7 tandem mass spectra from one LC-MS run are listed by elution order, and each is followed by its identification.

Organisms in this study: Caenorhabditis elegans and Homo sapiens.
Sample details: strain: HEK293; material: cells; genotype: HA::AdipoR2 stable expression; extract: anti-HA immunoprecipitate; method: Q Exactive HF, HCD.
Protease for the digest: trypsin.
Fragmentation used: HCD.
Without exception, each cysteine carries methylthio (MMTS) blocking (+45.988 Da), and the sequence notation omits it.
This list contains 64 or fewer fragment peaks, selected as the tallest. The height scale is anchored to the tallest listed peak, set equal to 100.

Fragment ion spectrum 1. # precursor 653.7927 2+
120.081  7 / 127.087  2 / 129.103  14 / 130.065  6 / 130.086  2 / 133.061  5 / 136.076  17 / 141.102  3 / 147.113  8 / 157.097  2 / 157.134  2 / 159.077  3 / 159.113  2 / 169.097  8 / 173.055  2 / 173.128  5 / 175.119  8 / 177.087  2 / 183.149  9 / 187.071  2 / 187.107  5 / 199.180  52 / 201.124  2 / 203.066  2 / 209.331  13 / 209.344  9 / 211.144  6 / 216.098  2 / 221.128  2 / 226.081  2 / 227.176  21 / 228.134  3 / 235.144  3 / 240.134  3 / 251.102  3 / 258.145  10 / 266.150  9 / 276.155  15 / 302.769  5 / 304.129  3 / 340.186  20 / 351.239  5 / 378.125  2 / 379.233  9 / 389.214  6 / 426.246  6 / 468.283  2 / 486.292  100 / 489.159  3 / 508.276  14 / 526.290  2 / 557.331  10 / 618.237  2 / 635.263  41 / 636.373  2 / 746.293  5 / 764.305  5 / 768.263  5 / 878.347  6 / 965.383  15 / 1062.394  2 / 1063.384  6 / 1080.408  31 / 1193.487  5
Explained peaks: 147.113 -> y(1); 389.214 -> y(4); 635.263 -> y(6); 764.305 -> y(7); 878.347 -> y(8); 965.383 -> y(9); 1080.408 -> y(10); 1193.487 -> y(11); 227.176 -> b(2); 129.103 -> y(1)-H2O; 130.086 -> y(1)-NH3; 258.145 -> y(2)-NH3; 618.237 -> y(6)-NH3; 746.293 -> y(7)-H2O; 1062.394 -> y(10)-H2O; 1063.384 -> y(10)-NH3; 199.180 -> a(2); 489.159 -> int. PCGGQ
ID: ILDSNEPCGGQK - 0.99
Chemical formula: C52H87N15O20S2 | Theoretical neutral mass: 1305.5693 Da | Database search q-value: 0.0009

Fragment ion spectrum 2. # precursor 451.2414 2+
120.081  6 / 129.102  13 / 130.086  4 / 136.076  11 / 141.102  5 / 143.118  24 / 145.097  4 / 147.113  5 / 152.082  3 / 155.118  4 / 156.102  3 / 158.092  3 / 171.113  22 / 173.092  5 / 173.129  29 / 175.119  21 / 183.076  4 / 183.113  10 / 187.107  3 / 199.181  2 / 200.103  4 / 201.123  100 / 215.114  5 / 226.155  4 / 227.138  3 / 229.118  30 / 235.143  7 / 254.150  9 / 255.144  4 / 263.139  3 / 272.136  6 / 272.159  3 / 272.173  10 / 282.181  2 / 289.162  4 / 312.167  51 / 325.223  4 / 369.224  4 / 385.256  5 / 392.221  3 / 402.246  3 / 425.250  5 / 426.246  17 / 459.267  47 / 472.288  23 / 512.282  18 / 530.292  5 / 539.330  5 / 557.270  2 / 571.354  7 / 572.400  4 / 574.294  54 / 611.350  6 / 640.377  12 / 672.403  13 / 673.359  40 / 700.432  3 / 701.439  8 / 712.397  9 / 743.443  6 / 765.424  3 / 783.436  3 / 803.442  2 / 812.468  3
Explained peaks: 175.119 -> y(1); 289.162 -> y(2); 402.246 -> y(3); 459.267 -> y(4); 574.294 -> y(5); 673.359 -> y(6); 229.118 -> b(2); 158.092 -> y(1)-NH3; 272.136 -> y(2)-NH3; 557.270 -> y(5)-NH3; 201.123 -> a(2); 143.118 -> int. GI-CO; 171.113 -> int. GI
ID: DLVDGINR - 0.99
Chemical formula: C37H64N12O14 | Theoretical neutral mass: 900.4665 Da | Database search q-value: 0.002

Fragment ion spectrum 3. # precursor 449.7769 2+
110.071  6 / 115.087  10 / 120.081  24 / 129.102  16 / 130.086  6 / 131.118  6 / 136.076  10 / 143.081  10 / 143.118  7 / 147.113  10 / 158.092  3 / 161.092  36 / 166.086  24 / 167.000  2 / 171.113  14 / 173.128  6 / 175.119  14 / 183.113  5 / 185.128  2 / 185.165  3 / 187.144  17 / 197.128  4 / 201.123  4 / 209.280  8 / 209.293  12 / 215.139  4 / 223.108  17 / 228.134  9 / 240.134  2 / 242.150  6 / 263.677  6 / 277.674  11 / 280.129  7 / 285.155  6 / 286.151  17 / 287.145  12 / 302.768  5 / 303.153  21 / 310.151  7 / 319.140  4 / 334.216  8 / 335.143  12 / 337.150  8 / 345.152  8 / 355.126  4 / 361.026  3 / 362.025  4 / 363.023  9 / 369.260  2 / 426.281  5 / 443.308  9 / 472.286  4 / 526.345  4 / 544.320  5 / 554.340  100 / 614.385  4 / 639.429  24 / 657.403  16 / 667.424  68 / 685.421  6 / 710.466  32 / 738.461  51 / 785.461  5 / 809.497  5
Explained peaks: 161.092 -> y(2); 369.260 -> b(3); 426.281 -> b(4); 554.340 -> b(5); 277.674 -> b(5)++; 667.424 -> b(6); 334.216 -> b(6)++; 738.461 -> b(7); 809.497 -> b(8); 143.081 -> y(2)-H2O; 526.345 -> a(5); 639.429 -> a(6); 710.466 -> a(7)
ID: RVLGQLAAA - 0.99
Chemical formula: C39H71N13O11 | Theoretical neutral mass: 897.5396 Da | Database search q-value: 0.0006

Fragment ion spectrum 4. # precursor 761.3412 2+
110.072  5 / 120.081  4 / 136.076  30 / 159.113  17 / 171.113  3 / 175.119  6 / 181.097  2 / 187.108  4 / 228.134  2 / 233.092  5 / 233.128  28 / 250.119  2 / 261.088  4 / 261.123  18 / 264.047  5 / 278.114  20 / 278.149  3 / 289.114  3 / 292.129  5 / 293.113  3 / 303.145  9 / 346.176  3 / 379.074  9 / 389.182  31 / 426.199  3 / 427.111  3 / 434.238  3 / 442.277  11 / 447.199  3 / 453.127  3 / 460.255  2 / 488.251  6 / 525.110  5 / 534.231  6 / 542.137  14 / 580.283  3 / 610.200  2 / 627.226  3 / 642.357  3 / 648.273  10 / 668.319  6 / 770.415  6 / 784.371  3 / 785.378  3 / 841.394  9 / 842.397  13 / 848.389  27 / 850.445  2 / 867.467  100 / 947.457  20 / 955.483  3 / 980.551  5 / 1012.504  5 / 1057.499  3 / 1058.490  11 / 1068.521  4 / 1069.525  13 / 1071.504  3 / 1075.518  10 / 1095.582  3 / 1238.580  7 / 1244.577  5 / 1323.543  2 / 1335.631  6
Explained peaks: 175.119 -> y(1); 442.277 -> y(4); 642.357 -> y(6); 770.415 -> y(8); 867.467 -> y(9); 434.238 -> y(9)++; 980.551 -> y(10); 1095.582 -> y(11); 1244.577 -> y(12); 278.114 -> b(2); 427.111 -> b(3); 542.137 -> b(4); 850.445 -> y(9)-NH3; 261.088 -> b(2)-NH3; 525.110 -> b(4)-NH3; 250.119 -> a(2); 379.074 -> int. NCD; 426.199 -> int. PGAAE; 136.076 -> immonium Y
ID: YNCDIPGAAEPVAR - 0.99
Chemical formula: C64H100N18O21S2 | Theoretical neutral mass: 1520.6752 Da | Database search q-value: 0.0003

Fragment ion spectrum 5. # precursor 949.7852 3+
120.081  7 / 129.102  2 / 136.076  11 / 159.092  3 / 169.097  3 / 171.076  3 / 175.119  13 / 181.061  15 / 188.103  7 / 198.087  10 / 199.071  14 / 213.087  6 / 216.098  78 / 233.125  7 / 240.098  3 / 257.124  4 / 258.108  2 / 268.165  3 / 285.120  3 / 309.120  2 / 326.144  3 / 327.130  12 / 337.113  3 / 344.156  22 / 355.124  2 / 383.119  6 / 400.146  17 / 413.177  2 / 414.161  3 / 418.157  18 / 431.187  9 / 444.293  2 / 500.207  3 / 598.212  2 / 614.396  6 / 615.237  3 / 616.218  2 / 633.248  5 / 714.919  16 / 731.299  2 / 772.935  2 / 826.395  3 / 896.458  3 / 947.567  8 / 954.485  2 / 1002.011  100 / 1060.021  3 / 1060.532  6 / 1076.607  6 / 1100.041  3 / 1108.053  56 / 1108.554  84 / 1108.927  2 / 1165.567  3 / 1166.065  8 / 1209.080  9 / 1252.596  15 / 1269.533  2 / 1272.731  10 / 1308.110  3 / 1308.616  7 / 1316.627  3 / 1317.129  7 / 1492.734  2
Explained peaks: 175.119 -> y(1); 444.293 -> y(4); 614.396 -> y(6); 947.567 -> y(9); 1076.607 -> y(10); 1272.731 -> y(12); 714.919 -> y(13)++; 896.458 -> y(16)++; 1002.011 -> y(18)++; 1108.053 -> y(20)++; 1165.567 -> y(21)++; 1209.080 -> y(22)++; 1252.596 -> y(23)++; 1316.627 -> y(24)++; 216.098 -> b(2); 344.156 -> b(3); 431.187 -> b(4); 633.248 -> b(6); 1308.110 -> y(24)-NH3++; 198.087 -> b(2)-H2O; 199.071 -> b(2)-NH3; 326.144 -> b(3)-H2O; 327.130 -> b(3)-NH3; 413.177 -> b(4)-H2O; 414.161 -> b(4)-NH3; 500.207 -> b(5)-H2O; 615.237 -> b(6)-H2O; 616.218 -> b(6)-NH3; 188.103 -> a(2); 213.087 -> int. DP; 257.124 -> int. QQ; 418.157 -> int. QSSD; 731.299 -> int. PNCVDR; 136.076 -> immonium Y; 1108.554 -> y(20)++ 13C; 1308.616 -> y(24)-NH3++ 13C; 1317.129 -> y(24)++ 13C
ID: SQQSSDPDPNCVDRPVEGYLAVAVVR - 0.99
Chemical formula: C119H191N35O42S2 | Theoretical neutral mass: 2846.3327 Da | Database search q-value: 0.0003

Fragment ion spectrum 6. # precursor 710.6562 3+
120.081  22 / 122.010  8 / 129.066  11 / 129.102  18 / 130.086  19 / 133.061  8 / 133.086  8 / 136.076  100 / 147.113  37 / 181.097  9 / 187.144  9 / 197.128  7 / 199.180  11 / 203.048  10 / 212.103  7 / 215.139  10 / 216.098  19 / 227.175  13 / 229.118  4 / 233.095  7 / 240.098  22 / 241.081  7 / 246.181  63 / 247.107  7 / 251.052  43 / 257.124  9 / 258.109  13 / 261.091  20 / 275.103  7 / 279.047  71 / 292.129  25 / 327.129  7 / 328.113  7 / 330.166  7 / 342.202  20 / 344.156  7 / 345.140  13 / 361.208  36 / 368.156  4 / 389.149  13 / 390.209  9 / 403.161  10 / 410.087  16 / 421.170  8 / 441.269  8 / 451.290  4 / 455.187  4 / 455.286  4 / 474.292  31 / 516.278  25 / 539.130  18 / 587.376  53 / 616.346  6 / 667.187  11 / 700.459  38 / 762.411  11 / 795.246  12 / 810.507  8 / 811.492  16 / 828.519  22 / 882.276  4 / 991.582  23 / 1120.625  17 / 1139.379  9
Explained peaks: 147.113 -> y(1); 246.181 -> y(2); 361.208 -> y(3); 474.292 -> y(4); 587.376 -> y(5); 700.459 -> y(6); 828.519 -> y(7); 991.582 -> y(8); 1120.625 -> y(9); 279.047 -> b(2); 410.087 -> b(3); 539.130 -> b(4); 667.187 -> b(5); 795.246 -> b(6); 882.276 -> b(7); 1139.379 -> b(9); 129.102 -> y(1)-H2O; 130.086 -> y(1)-NH3; 810.507 -> y(7)-H2O; 811.492 -> y(7)-NH3; 122.010 -> a(1); 251.052 -> a(2); 199.180 -> int. IL-CO; 216.098 -> int. QS; 227.175 -> int. IL; 229.118 -> int. LD; 233.095 -> int. EM-CO; 240.098 -> int. EQ-H2O; 257.124 -> int. QQ; 258.109 -> int. EQ; 261.091 -> int. EM; 292.129 -> int. YQ; 327.129 -> int. SQE-H2O; 342.202 -> int. LLD; 344.156 -> int. QQS; 345.140 -> int. SQE; 389.149 -> int. MEQ; 403.161 -> int. QEY-H2O; 421.170 -> int. QEY; 441.269 -> int. LLDV; 455.286 -> int. ILLD; 136.076 -> immonium Y
ID: CEMEQQSQEYQILLDVK - 0.99
Chemical formula: C89H144N22O32S3 | Theoretical neutral mass: 2128.9479 Da | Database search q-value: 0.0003

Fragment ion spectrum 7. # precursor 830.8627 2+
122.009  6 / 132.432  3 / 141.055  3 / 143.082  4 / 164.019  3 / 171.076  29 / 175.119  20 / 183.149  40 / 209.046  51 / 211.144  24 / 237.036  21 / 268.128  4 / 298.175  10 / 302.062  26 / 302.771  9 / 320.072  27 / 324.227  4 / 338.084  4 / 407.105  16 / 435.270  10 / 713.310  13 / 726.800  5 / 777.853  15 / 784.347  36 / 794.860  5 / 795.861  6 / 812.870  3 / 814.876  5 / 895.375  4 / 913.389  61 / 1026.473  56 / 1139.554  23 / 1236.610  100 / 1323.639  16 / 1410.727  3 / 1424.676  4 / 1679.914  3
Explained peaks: 175.119 -> y(1); 435.270 -> y(3); 713.310 -> y(5); 784.347 -> y(6); 913.389 -> y(7); 1026.473 -> y(8); 1139.554 -> y(9); 1236.610 -> y(10); 1323.639 -> y(11); 1424.676 -> y(12); 237.036 -> b(2); 338.084 -> b(3); 895.375 -> y(7)-H2O; 320.072 -> b(3)-H2O; 407.105 -> b(4)-H2O; 122.009 -> a(1); 183.149 -> int. PL-CO; 211.144 -> int. PL; 298.175 -> int. SPL; 324.227 -> int. PLL
ID: CSTSPLLEACEFLR - 0.99
Chemical formula: C69H113N17O22S4 | Theoretical neutral mass: 1659.7129 Da | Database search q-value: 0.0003